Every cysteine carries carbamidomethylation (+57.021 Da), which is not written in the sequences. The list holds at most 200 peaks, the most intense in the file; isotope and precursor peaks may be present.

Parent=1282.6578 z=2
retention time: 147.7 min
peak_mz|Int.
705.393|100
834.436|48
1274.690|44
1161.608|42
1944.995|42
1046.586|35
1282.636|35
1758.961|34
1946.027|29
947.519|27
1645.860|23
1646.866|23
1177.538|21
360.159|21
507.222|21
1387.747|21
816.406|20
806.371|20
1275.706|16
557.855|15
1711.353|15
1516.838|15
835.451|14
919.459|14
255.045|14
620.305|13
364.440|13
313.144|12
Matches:
- EVMFLGELEEILDVIEPSQFVK (confidence 99%)
Mods: none
Explained intensity: 75%
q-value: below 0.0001
Protein match: Serine/threonine-protein phosphatase 2A 56 kDa regulatory subunit (Ppp2r5e, G3H4Y5)
Protein positions: 318-339
Observed mass: 2563.301 Da
Residues whose order the peaks leave open: E1-M3, G6-E7, P17-K22
Assigned peaks:
- 360.16: b3
- 507.22: b4
- 620.31: b5
- 705.39: y6
- 806.37: b7
- 816.41: y7-H2O
- 834.44: y7
- 919.46: b8
- 947.52: y8
- 1046.59: y9
- 1161.61: y10
- 1177.54: b10
- 1274.69: y11
- 1516.84: y13
- 1645.86: y14
- 1646.87: y14 M+1
- 1758.96: y15
- 1945.00: y17

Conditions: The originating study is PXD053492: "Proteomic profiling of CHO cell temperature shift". Sample source (organism): Cricetulus griseus. Experimental condition: strain: CHO-K1 (monoclonal antibody producing); material: cells; medium: SFM-II; treatment: 37 °C (no shift). The protease used was trypsin. Mass spectrometer: Orbitrap Eclipse. Fragmentation method: HCD.